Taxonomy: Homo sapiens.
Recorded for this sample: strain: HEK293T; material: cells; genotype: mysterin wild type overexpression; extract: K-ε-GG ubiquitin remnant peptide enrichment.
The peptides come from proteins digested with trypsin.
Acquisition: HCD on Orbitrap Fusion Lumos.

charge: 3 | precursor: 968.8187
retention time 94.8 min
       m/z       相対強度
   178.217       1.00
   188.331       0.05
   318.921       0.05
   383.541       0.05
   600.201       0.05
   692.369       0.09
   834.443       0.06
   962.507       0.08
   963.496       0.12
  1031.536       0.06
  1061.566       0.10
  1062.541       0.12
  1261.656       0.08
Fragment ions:
692.369: y(6)
834.443: y(8)
962.507: y(9)
1061.566: y(10)
1062.541: b(20)-H2O++
Assignment: DLNK(+114.04)SINPDEAVAYGAAVQAAILM(+15.99)GDK
P(correct): 60%
Neutral mass: 2903.434 Da